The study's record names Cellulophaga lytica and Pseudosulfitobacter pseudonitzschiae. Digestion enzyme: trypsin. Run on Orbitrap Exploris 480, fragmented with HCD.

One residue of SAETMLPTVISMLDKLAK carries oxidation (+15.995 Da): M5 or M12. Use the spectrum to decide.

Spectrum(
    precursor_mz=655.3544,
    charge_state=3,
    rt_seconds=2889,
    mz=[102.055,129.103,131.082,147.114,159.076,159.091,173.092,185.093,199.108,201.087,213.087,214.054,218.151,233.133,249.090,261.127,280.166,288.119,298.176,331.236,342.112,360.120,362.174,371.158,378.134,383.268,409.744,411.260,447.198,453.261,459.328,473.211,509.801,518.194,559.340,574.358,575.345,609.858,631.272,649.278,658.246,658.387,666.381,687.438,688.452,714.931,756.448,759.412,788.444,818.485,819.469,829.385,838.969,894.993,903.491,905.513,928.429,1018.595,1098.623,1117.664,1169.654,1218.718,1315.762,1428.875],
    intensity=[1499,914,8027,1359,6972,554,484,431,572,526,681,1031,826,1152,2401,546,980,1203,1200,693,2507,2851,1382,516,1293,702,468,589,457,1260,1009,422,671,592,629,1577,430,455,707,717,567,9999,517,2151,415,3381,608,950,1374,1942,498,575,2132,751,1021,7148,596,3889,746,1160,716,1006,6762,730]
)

Site = M5; peptide = SAETM(ox)LPTVISMLDKLAK. On the basis of y12++ at 658.387, y8 at 905.513 and y12 at 1315.762, the site that fits is M5, not M12.

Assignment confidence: secure
Ion assignments: 102.055 is Imm-E | 129.103 is y1-H2O | 131.082 is a2 | 147.114 is y1 | 159.076 is b2 | 173.092 is internal AE-CO | 199.108 is internal PT | 201.087 is internal AE | 218.151 is y2 | 233.133 is internal M(ox)L-CO | 249.090 is internal TM(ox) | 261.127 is internal M(ox)L | 280.166 is internal PTV-H2O | 288.119 is b3 | 298.176 is internal PTV | 331.236 is y3 | 360.120 is internal ETM(ox)-H2O | 362.174 is internal TM(ox)L | 371.158 is b4-H2O | 378.134 is internal ETM(ox) | 409.744 is y7++ | 411.260 is internal LPTV | 453.261 is y8++ | 459.328 is y4 | 509.801 is y9++ | 518.194 is b5-H2O | 559.340 is y10++ | 574.358 is y5 | 609.858 is y11++ | 631.272 is b6-H2O | 649.278 is b6 | 658.387 is y12++ | 687.438 is y6 | 714.931 is y13++ | 756.448 is y14-CH4SO++ | 788.444 is y14++ | 818.485 is y7 | 829.385 is b8-H2O | 838.969 is y15++ | 894.993 is y16-NH3++ | 903.491 is y16++ | 905.513 is y8 | 928.429 is b9-H2O | 1018.595 is y9 | 1117.664 is y10 | 1218.718 is y11 | 1315.762 is y12